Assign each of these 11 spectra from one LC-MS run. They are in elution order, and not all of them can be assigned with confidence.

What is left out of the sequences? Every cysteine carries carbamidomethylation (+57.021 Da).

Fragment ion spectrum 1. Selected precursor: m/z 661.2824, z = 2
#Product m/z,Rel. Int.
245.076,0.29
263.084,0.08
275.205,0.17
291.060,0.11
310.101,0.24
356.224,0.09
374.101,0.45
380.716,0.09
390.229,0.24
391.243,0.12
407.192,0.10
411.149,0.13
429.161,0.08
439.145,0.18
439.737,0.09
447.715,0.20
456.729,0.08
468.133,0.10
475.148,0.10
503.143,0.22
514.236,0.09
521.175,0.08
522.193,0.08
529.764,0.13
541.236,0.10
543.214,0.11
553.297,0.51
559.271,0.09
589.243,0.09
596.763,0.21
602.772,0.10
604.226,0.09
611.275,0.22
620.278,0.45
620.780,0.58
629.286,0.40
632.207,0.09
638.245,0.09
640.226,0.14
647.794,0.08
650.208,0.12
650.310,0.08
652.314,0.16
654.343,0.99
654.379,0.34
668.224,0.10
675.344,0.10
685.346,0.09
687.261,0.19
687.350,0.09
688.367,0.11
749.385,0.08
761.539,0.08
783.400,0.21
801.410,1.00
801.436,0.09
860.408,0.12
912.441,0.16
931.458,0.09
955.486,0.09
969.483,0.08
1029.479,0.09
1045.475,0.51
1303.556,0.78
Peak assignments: 275.205 is y2; 374.101 is b3-H2O; 390.229 is y3; 407.192 is internal-YDK; 456.729 is y7-H2O++; 503.143 is b4-H2O; 514.236 is y8-H2O++; 553.297 is y4; 596.763 is y9++; 604.226 is b5-CH4SO; 629.286 is precursor-CH4SO++; 640.226 is a5; 650.208 is b5-H2O; 654.343 is y5; 668.224 is b5; 783.400 is y6-H2O; 801.410 is y6; 912.441 is y7-H2O; 1045.475 is y8
Candidates:
1) EM(ox)DEFTYDKK (confidence 0.99)

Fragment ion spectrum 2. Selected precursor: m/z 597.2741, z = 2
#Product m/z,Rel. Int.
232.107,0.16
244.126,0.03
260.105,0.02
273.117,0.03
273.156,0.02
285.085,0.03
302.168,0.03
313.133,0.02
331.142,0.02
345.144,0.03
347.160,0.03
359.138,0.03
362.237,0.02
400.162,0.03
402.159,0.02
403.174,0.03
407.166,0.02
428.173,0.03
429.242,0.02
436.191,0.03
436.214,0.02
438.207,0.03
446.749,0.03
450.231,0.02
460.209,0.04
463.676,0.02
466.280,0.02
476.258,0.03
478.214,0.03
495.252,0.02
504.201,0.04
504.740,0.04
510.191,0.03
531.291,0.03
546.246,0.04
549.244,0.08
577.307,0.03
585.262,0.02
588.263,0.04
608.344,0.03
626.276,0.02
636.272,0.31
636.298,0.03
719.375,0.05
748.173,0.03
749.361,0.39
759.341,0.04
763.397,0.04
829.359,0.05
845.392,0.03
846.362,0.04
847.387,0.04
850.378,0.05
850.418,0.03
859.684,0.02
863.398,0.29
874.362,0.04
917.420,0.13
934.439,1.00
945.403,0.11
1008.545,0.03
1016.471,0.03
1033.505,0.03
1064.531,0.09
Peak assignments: 260.105 is b2; 313.133 is b3-H2O; 331.142 is b3; 403.174 is y3-NH3; 549.244 is y4; 588.263 is precursor-H2O++; 636.272 is y5; 749.361 is y6; 845.392 is y7-H2O; 846.362 is y7-NH3; 863.398 is y7; 917.420 is y8-NH3; 934.439 is y8; 1016.471 is y9-NH3; 1033.505 is y9
Candidates:
1) CVANLSENMR (confidence 0.99)

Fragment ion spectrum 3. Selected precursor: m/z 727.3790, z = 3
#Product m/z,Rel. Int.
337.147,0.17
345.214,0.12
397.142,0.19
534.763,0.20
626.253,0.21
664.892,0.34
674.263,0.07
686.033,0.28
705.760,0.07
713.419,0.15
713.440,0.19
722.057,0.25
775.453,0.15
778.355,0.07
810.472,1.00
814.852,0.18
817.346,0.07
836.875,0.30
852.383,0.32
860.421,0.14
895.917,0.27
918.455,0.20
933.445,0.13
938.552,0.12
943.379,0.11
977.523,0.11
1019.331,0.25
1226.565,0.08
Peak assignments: 337.147 is b3-H2O; 345.214 is y3; 713.419 is y7; 810.472 is y8; 852.383 is b7; 933.445 is b8-H2O; 977.523 is y17++
Candidates:
1) EPQREPDVYQKPPTGLPTK (confidence 0.90)

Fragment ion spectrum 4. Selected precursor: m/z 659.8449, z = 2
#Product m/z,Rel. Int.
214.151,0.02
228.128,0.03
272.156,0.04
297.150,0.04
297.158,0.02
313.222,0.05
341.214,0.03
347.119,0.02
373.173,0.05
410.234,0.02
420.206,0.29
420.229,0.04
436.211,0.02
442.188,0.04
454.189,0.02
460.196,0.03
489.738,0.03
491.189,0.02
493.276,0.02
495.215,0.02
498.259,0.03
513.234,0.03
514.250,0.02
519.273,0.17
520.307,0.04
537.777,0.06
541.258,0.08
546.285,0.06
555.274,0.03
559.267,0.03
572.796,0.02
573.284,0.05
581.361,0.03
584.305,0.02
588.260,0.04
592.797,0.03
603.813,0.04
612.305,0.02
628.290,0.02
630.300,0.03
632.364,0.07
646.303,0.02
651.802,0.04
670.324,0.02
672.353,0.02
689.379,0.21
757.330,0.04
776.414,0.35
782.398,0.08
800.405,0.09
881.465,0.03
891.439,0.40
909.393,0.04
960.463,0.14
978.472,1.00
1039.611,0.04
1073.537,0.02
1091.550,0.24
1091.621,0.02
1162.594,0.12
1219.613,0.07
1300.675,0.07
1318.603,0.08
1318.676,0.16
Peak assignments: 313.222 is a4; 341.214 is b4; 347.119 is internal-SDSG; 373.173 is internal-DSGL; 410.234 is b5-H2O; 420.206 is y4; 489.738 is y10++; 519.273 is y5; 537.777 is y11-NH3++; 546.285 is y11++; 572.796 is y12-H2O++; 573.284 is y12-NH3++; 612.305 is b7-H2O; 630.300 is b7; 632.364 is y6; 672.353 is y7-NH3; 689.379 is y7; 776.414 is y8; 782.398 is b9-H2O; 800.405 is b9; 881.465 is b10-H2O; 891.439 is y9; 960.463 is y10-H2O; 978.472 is y10; 1073.537 is y11-H2O; 1091.550 is y11; 1162.594 is y12; 1219.613 is y13; 1318.676 is precursor
Candidates:
1) VGALSDSGLVSEGK (confidence 0.99)

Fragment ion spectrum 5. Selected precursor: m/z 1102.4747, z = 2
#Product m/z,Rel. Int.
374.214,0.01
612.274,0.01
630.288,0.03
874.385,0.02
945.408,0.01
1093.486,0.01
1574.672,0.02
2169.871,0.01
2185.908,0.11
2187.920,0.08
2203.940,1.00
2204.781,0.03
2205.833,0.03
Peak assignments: 374.214 is y3; 612.274 is b5-H2O; 630.288 is b5; 874.385 is y8; 945.408 is y18++; 1093.486 is precursor-H2O++; 1574.672 is y15; 2203.940 is precursor
Candidates:
1) WQVSEPGECSAVCGPGEAQR (confidence 0.60)

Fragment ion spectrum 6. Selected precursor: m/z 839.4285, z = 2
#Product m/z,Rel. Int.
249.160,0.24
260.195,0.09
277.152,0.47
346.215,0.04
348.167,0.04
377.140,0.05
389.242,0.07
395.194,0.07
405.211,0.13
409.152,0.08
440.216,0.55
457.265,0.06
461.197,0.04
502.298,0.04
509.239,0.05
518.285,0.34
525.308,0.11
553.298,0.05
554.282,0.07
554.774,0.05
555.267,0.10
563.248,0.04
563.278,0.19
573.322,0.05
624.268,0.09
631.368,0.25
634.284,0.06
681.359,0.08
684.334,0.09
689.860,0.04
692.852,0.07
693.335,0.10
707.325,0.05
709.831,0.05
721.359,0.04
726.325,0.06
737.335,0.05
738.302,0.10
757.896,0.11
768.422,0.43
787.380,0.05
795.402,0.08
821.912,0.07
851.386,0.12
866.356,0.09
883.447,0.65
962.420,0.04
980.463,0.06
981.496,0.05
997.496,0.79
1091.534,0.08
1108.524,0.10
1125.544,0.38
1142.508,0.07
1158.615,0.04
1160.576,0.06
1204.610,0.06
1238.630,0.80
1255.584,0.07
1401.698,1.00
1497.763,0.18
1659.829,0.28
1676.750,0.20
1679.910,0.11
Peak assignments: 249.160 is a2; 260.195 is y2; 277.152 is b2; 389.242 is y3; 405.211 is internal-YLQ; 440.216 is b3; 518.285 is y4; 525.308 is a4; 553.298 is b4; 554.282 is y9-H2O++; 554.774 is y9-NH3++; 563.278 is y9++; 631.368 is y5; 681.359 is b5; 692.852 is y11-NH3++; 709.831 is b11++; 757.896 is y12++; 768.422 is y6; 980.463 is y8-NH3; 997.496 is y8; 1108.524 is y9-NH3; 1125.544 is y9; 1160.576 is b9; 1238.630 is y10; 1401.698 is y11; 1497.763 is y12-NH3
Candidates:
1) YLYLQDNHIEEIK (confidence 0.80)
2) YLYLQNDHIEEIK (confidence 0.20)
The peaks leave doubt about the order of one residue pair.

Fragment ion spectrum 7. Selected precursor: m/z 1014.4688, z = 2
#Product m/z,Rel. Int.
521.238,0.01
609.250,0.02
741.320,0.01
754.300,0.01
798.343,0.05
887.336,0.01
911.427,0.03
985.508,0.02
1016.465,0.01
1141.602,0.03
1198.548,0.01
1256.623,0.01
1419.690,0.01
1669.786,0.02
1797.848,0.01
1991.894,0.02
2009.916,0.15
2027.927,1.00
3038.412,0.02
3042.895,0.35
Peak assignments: 609.250 is b5; 754.300 is b6-H2O; 887.336 is b7; 985.508 is y8; 1141.602 is y10; 1256.623 is y11; 1419.690 is y12; 1669.786 is y14; 1797.848 is y15; 2027.927 is precursor
Candidates:
1) ETQYSYDGVTELCHVVK (confidence 0.90)

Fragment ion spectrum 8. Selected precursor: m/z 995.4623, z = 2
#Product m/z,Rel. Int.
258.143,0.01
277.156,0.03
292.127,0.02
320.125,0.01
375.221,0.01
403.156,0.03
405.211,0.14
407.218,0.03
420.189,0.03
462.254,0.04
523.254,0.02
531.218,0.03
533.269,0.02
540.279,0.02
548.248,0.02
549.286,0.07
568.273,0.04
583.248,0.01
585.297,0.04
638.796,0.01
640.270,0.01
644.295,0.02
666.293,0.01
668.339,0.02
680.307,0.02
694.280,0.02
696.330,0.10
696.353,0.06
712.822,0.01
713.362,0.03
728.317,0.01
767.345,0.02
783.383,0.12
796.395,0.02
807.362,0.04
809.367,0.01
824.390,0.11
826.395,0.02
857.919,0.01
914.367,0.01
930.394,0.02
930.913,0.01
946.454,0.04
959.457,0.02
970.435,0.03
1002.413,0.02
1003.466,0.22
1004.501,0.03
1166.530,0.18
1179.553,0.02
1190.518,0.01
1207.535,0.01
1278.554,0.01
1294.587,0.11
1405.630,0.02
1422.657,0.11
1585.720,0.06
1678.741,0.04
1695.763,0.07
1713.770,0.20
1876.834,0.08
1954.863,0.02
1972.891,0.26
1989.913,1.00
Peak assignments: 258.143 is y2-H2O; 277.156 is b2; 292.127 is internal-YQ; 375.221 is y3; 405.211 is b3; 420.189 is internal-QYQ; 462.254 is y4; 540.279 is a4; 548.248 is internal-QYQQ; 549.286 is y5; 568.273 is b4; 583.248 is internal-YQYQ; 638.796 is y11-H2O++; 668.339 is a5; 696.330 is b5; 696.353 is y6; 783.383 is y7; 796.395 is a6; 807.362 is b6-NH3; 824.390 is b6; 930.394 is y15-NH3++; 946.454 is y8; 970.435 is b7-NH3; 1003.466 is y9; 1166.530 is y10; 1190.518 is b9-NH3; 1207.535 is b9; 1405.630 is y12-NH3; 1422.657 is y12; 1585.720 is y13; 1695.763 is y14-H2O; 1713.770 is y14; 1876.834 is y15; 1989.913 is precursor
Candidates:
1) IYQYQQYGYSFSSVEK (confidence 0.99)

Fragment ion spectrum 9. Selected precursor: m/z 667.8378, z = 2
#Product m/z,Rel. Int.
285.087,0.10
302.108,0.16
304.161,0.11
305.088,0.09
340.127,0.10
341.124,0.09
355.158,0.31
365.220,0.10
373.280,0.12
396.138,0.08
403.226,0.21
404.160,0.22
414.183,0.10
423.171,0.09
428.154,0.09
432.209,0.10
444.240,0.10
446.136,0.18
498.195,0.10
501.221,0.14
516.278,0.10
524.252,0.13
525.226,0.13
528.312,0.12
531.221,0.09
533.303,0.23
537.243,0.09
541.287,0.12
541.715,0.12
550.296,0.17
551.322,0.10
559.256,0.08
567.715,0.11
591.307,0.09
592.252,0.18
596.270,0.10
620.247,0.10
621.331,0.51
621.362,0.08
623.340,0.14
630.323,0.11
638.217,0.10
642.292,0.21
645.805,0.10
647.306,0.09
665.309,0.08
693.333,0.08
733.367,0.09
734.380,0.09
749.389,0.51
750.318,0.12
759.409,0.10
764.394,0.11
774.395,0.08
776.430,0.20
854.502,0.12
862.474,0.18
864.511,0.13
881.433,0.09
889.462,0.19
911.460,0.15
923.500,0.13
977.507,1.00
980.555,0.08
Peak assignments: 355.158 is b4; 373.280 is y3; 759.409 is y7-NH3; 776.430 is y7; 923.500 is y8
Candidates:
1) (pyro)-QGSVGFCSGVILK (confidence 0.90)

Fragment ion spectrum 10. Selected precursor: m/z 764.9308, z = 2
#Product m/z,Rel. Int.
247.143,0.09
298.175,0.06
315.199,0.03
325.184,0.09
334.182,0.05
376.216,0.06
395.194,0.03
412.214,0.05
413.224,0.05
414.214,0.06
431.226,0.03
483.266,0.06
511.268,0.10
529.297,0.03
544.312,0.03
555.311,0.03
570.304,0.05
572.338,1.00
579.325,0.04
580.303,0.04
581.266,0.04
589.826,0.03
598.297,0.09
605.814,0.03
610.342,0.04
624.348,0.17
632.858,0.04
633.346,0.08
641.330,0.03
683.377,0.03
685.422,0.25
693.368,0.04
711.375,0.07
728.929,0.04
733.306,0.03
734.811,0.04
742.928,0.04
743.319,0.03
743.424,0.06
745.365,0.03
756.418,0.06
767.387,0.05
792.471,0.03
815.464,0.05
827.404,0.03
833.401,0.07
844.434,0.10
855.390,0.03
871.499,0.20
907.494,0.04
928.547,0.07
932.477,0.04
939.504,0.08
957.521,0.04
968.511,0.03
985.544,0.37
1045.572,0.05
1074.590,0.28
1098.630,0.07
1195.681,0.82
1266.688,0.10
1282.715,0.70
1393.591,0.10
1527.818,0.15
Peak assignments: 247.143 is b2; 298.175 is internal-SPI; 325.184 is internal-PIN; 376.216 is y3; 413.224 is b4-H2O; 414.214 is internal-INW; 431.226 is b4; 511.268 is internal-PINW; 544.312 is b5; 555.311 is y5-NH3; 572.338 is y5; 589.826 is y10-NH3++; 624.348 is internal-PINWI; 632.858 is y11-H2O++; 633.346 is y11-NH3++; 641.330 is b6-NH3; 685.422 is y6; 756.418 is precursor-NH3++; 827.404 is b7-NH3; 844.434 is b7; 871.499 is y7; 939.504 is b8-H2O; 957.521 is b8; 968.511 is y8-NH3; 985.544 is y8; 1098.630 is y9; 1195.681 is y10; 1282.715 is y11
Candidates:
1) FVSPINWIPVTQK (confidence 0.99)

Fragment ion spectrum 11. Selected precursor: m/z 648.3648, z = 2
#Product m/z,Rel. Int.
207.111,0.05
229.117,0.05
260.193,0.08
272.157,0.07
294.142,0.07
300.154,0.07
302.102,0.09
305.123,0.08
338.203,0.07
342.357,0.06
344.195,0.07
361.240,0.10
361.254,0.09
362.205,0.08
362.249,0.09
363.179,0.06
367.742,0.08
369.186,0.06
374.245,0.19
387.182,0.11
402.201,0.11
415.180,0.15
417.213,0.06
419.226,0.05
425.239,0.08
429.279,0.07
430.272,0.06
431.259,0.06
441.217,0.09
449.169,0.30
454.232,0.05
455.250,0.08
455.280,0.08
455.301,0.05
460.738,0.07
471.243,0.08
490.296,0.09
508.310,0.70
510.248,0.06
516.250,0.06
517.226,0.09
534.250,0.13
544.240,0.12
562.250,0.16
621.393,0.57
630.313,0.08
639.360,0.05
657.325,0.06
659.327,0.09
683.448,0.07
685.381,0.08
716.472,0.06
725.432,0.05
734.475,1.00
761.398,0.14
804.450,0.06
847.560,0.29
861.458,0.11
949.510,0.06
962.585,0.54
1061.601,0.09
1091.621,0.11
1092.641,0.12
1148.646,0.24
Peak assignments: 229.117 is internal-DI; 260.193 is y2; 344.195 is internal-LFT-H2O; 361.240 is y3; 362.205 is internal-LFT; 367.742 is y6++; 415.180 is internal-GEDI; 449.169 is b4; 455.280 is internal-DILL; 471.243 is internal-EDIL; 490.296 is y4-H2O; 508.310 is y4; 534.250 is a5; 544.240 is b5-H2O; 562.250 is b5; 621.393 is y5; 639.360 is precursor-H2O++; 657.325 is b6-H2O; 716.472 is y6-H2O; 734.475 is y6; 847.560 is y7; 962.585 is y8; 1091.621 is y9; 1148.646 is y10
Candidates:
1) FGEDILLFTLK (confidence 0.99)

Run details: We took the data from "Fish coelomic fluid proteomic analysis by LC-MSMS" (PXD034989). The sample was digested using trypsin. Acquisition instrument: timsTOF Pro.